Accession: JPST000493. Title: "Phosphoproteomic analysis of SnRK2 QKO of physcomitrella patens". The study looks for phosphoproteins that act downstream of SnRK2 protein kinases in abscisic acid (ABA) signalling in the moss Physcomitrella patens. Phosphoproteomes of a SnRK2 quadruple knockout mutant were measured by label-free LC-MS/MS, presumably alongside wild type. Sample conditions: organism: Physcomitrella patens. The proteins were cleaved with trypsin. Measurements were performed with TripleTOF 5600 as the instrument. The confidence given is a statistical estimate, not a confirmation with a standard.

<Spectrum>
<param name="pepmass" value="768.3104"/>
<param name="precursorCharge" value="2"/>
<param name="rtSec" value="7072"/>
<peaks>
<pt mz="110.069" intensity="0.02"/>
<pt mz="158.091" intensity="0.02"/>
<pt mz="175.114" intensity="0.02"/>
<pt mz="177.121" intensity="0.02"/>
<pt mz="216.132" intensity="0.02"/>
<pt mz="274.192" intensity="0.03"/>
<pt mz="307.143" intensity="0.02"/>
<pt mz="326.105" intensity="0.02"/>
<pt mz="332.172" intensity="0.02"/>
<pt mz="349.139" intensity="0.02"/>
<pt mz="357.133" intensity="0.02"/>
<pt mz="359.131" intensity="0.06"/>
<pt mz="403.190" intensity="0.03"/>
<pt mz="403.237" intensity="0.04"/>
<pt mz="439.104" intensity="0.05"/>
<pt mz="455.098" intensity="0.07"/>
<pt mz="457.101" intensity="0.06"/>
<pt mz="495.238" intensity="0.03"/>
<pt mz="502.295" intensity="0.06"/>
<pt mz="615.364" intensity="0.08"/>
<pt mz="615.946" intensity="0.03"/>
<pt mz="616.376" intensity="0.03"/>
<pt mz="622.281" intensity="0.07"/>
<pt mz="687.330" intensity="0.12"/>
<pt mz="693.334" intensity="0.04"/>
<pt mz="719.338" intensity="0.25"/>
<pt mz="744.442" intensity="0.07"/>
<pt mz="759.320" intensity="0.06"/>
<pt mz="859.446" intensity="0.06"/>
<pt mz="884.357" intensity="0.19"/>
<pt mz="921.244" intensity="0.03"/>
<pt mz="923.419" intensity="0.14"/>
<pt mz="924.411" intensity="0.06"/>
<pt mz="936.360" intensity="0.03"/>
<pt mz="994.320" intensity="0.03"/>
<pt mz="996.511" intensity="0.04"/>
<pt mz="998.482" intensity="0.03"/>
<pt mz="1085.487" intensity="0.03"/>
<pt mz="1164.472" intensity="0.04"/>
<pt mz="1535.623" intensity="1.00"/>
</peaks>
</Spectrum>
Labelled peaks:
y2 +VR	274.192
y3 +E	403.237
y4 +V	502.295
y7 +DEI	859.446
y8 +H	996.511
b7	921.244
y1-NH3	158.091
b8-H3PO4	936.360
b10-H3PO4	1164.472
precursor-H3PO4^2	719.338
precursor-H2O^2	759.320
precursor	1535.623
Imm-H	110.069
Candidate: [-17.0265]-QNS[+79.9663]M[+15.9949]HDEIVEVR, 99%
PTMs: cyclisation to pyroglutamate on the N-terminus, phosphorylation on S3 and oxidation on M4; Calculated mass: 1534.6123 Da; Precursor error: -4.0 ppm; Share of listed intensity explained: 55%; Bond coverage: 6 of 11; Precursor neutral mass: 1534.606 Da